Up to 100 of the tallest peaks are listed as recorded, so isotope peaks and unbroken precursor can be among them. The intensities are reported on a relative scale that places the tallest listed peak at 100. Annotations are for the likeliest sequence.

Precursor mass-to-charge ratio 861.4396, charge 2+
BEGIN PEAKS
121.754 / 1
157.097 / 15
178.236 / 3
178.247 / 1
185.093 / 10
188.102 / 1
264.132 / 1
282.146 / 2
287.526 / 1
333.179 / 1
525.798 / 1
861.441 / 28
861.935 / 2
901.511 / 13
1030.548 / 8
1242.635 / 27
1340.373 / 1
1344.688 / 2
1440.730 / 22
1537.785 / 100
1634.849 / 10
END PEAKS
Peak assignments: a2 at 157.097, b2 at 185.093, b3-H2O at 264.132, b3 at 282.146, precursor++ at 861.441, precursor++ M+1 at 861.935, y9 at 901.511, y10 at 1030.548, y12 at 1242.635, y14 at 1440.730, y15 at 1537.785, y16 at 1634.849
Peptide call: SPPPTPDEPAASVTTVR
Conf.: 0.90
Modified residues: none
Calculated monoisotopic mass: 1720.8632 Da
Error: +0.9 ppm
Bond coverage: 6 of 16

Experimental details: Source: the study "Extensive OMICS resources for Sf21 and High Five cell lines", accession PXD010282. Species in the dataset: Spodoptera frugiperda and Trichoplusia ni. The digesting enzyme was trypsin. Multiply charged fragments may be listed at their singly charged m/z, since the data were charge-deconvoluted.